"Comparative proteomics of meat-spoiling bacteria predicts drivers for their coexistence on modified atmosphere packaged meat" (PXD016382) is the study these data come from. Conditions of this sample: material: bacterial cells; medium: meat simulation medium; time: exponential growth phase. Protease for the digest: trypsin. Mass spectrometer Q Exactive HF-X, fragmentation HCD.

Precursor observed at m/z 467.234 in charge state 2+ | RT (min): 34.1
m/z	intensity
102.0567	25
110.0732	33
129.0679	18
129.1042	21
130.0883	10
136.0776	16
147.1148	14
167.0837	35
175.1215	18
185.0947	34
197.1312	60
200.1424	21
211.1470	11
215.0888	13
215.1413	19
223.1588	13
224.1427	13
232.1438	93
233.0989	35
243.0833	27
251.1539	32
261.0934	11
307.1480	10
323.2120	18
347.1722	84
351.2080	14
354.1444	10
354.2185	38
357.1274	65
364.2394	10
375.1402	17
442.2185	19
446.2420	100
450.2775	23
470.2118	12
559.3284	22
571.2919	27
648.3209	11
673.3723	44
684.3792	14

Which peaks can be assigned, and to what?
ion	m/z
y1+ +R	175.1215
y2+ +G	232.1438
y3+ +N(+0.98)	347.1722
y4+ +V	446.2420
y5+ +I	559.3284
y6+ +N	673.3723
b2+ +EM	261.0934
b3+ +N	375.1402
b2-H2O+	243.0833
b3-H2O+	357.1274
b4-H2O+	470.2118
a1+	102.0567
a2+	233.0989

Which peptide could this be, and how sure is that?
EMNIVN(+0.98)GR (prob. 0.99)

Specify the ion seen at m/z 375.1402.
m/z 375.1402 corresponds to b3+, i.e. the first 3 residues (EMN), charge 1+.

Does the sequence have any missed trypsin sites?
Missed cleavages: none.